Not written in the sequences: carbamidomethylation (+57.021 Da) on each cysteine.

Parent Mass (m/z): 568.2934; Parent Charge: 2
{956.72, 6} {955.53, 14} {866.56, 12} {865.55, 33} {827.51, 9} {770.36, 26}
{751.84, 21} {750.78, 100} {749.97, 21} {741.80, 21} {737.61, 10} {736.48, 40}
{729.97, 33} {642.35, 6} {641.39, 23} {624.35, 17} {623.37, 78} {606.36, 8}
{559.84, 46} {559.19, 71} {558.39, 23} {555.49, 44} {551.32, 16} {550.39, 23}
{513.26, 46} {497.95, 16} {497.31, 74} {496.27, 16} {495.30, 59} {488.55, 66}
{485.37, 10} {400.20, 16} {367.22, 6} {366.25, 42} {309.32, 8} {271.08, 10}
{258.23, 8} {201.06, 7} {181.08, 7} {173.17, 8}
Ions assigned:
181.08 → y1
309.32 → y2
366.25 → y3
495.30 → y4
623.37 → y5
736.48 → y6
865.55 → y7
497.31 → y8^2+
271.08 → b3
400.20 → b4
513.26 → b5
641.39 → b6
770.36 → b7
827.51 → b8
955.53 → b9
606.36 → y5-NH3
559.19 → precursor-H2O^2+
367.22 → y3 isotope
642.35 → b6 isotope
737.61 → y6 isotope
866.56 → y7 isotope
956.72 → b9 isotope
Peptide: AAQELQEGQR[+6.0201] - almost certain, 99%
Chemical formula: C39[13C]6H76N16O18
Calculated monoisotopic mass: 1134.5725 Da
Matched intensity: 55%
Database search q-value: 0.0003
Protein match: Cystathionine beta-synthase (CBS, P35520)
Location: 360-369
Measured neutral mass: 1134.572 Da

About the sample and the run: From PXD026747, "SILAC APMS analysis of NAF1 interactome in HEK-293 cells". Organism of origin: Homo sapiens. Conditions of this sample: strain: Flp-In T-REx 293; material: cells; time: 3 h induction. Proteins were cut into peptides with trypsin. What were the spectra measured on? LTQ Orbitrap Elite. The fragment scans are low resolution (about ±0.5 m/z).